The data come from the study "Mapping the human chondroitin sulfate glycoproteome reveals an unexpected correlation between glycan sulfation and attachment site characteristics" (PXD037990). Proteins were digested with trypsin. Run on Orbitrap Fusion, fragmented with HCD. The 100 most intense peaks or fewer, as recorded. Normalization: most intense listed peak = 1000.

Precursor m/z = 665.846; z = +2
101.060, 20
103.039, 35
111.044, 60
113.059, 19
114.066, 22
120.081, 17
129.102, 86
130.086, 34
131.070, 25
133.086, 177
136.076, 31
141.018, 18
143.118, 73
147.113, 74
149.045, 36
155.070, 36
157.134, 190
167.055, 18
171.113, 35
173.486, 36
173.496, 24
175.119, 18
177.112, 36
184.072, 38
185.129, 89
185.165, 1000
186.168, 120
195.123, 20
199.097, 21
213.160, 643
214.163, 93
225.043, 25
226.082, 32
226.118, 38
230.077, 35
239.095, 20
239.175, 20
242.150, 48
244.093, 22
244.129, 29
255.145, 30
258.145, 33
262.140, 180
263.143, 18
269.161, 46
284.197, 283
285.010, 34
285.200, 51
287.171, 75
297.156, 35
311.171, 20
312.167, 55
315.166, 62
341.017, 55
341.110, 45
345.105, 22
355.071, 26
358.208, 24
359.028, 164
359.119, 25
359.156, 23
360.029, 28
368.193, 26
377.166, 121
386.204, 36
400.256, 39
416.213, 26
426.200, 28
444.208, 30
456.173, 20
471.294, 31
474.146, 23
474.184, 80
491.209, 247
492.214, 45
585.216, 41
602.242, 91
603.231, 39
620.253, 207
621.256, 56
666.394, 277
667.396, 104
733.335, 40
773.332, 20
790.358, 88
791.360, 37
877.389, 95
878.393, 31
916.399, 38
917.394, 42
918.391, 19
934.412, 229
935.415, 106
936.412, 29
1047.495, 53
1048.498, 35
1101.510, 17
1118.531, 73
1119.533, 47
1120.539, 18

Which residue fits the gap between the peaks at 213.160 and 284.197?
The distance between the peaks is 71.037, which fits the residue mass of alanine (A), 71.037.

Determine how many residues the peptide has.
Residue count: 13.

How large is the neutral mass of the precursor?
1329.677 Da, calculated as (m/z − 1.00728) × 2.

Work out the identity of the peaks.
ion	m/z
y1 +K	147.113
y2 +D	262.140
y3 +D	377.166
y4 +N	491.209
y5 +E	620.253
y6 +I	733.335
y7 +G	790.358
y8 +S	877.389
y9 +G	934.412
y10 +L	1047.495
y11 +A	1118.531
b2 +VI	213.160
b3 +A	284.197
y1-H2O	129.102
y1-NH3	130.086
y2-H2O	244.129
y3-H2O	359.156
y4-NH3	474.184
y5-H2O	602.242
y5-NH3	603.231
y7-NH3	773.332
y9-H2O	916.399
y11-NH3	1101.510
a2	185.165
LG-CO internal	143.118
IA-CO internal	157.134
LG internal	171.113
IA internal	185.129
EN-H2O internal	226.082
ND internal	230.077
ALG internal	242.150
EN internal	244.093
LGS internal	258.145
LGSG internal	315.166
END-H2O internal	341.110
NDD internal	345.105
END internal	359.119
ENDD internal	474.146
a2 isotope	186.168
b2 isotope	214.163
y2 isotope	263.143
b3 isotope	285.200
y4 isotope	492.214
y5 isotope	621.256
y7 isotope	791.360
y8 isotope	878.393
y9 isotope	935.415
y9 2nd isotope	936.412
y10 isotope	1048.498
y11 isotope	1119.533
y11 2nd isotope	1120.539

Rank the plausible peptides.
{"VIALGSGIENDDK": "99%"}

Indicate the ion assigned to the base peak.
For m/z 185.165, the assignment is a2: the first 2 residues (VI), charge 1+, minus CO.

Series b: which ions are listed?
b2 and b3.

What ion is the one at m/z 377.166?
m/z 377.166, ion y3, the last 3 residues (DDK), charge 1+.

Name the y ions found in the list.
y1, y2, y3, y4, y5, y6, y7, y8, y9, y10 and y11.